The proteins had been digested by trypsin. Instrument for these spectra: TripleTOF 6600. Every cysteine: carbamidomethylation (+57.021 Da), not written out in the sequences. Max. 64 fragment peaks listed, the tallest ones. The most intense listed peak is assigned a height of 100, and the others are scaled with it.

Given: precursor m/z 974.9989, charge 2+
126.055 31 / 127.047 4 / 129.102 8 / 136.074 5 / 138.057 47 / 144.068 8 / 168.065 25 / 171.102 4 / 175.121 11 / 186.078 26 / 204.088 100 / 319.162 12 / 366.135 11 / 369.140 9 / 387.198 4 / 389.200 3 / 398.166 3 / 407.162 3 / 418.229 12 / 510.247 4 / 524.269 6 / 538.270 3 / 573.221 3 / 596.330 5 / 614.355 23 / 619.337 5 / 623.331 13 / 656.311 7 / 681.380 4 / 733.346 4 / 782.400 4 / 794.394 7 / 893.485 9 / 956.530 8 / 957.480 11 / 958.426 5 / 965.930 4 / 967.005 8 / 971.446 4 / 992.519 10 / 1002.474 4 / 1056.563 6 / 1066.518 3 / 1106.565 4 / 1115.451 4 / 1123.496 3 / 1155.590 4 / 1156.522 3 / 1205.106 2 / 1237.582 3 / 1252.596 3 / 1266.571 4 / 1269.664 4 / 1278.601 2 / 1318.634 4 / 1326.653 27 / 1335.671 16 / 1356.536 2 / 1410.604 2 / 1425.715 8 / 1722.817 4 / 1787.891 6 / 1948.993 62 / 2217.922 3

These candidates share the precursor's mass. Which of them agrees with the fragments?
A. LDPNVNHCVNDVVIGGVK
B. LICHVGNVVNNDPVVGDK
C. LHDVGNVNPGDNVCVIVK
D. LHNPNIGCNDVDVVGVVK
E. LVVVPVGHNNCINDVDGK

B, peptide LICHVGNVVNNDPVVGDK.

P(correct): 0.99
Marked peaks:
- 319.162: y3
- 418.229: y4
- 614.355: y6
- 957.480: y9
- 1056.563: y10
- 1155.590: y11
- 1269.664: y12
- 1326.653: y13
- 1425.715: y14
- 1722.817: y16
- 387.198: b3
- 524.269: b4
- 623.331: b5
- 794.394: b7
- 893.485: b8
- 992.519: b9
- 1106.565: b10
- 1335.671: b12
- 129.102: y1-H2O
- 596.330: y6-H2O
- 1252.596: y12-NH3
- 1318.634: b12-NH3
- 1948.993: precursor
- 510.247: internal ICHV